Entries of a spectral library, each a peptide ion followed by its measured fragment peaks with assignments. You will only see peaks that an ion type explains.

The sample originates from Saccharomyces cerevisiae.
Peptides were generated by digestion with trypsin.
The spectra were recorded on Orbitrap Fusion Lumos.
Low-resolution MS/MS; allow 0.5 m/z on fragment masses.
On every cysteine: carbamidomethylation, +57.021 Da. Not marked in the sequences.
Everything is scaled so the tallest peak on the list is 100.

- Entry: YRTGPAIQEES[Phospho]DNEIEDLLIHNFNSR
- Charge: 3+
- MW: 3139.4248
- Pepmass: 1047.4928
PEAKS
1) mass=262.18, height=16 <y2>
2) mass=288.17, height=36 <b5^2>
3) mass=303.22, height=15 <b2-NH3>
4) mass=387.67, height=50 <y6^2>
5) mass=523.22, height=17 <y4>
6) mass=637.24, height=42 <y5>
7) mass=638.16, height=17 <y5 13C>
8) mass=646.37, height=25 <b6>
9) mass=714.28, height=16 <b12^2>
10) mass=759.40, height=43 <b7>
11) mass=774.32, height=100 <y6>
12) mass=775.37, height=25 <y6 13C>
13) mass=786.91, height=27 <b14-H3PO4^2>
14) mass=827.32, height=17 <b14-NH3^2 or b14-H2O^2>
15) mass=887.48, height=97 <y7 or b8>
16) mass=1000.51, height=51 <y8>
17) mass=1001.52, height=19 <y8 13C>
18) mass=1113.65, height=18 <y9>
19) mass=1228.75, height=15 <y10>
20) mass=1357.81, height=35 <y11>
21) mass=1358.68, height=17 <y11 13C>
Confidence: 99%